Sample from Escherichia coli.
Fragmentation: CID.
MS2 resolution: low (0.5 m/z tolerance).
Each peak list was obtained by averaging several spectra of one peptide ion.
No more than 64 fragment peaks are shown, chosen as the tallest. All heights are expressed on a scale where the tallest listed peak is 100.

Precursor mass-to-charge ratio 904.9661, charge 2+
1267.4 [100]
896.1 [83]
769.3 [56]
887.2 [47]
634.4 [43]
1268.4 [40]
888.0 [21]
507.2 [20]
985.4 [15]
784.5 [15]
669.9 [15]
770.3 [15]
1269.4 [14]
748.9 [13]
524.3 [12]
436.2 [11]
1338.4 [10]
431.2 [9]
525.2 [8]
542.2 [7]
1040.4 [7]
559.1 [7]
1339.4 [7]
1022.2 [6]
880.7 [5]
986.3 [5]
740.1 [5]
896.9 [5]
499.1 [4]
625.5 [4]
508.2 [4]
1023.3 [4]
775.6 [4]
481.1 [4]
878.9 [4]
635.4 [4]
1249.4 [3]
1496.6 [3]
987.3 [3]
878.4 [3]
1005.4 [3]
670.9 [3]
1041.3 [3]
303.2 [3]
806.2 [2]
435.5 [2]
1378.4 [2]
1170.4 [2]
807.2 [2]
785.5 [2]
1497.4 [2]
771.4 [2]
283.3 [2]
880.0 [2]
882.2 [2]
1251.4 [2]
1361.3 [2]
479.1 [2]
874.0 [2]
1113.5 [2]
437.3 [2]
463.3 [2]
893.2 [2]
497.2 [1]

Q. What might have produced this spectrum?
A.
* QLAGTAPGQSEPLQQQR: 0.99

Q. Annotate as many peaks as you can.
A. 303.2 is y(2) | 431.2 is y(3) | 524.3 is b(6)-H2O | 559.1 is y(4) | 634.4 is y(11)++ | 669.9 is y(12)++ | 748.9 is y(14)++ | 769.3 is y(6) | 770.3 is y(6) M+1 | 784.5 is y(15)++ | 896.1 is parent-H2O++ | 985.4 is y(8) | 986.3 is y(8) M+1 | 1040.4 is b(11) | 1041.3 is b(11) M+1 | 1113.5 is y(9) | 1170.4 is y(10) | 1267.4 is y(11) | 1268.4 is y(11) M+1 | 1338.4 is y(12) | 1339.4 is y(12) M+1 | 1496.6 is y(14) | 1497.4 is y(14) M+1

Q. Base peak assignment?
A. The ion y(11) gives the peak at m/z 1267.4; it corresponds to the last 11 residues (PGQSEPLQQQR), charge 1+.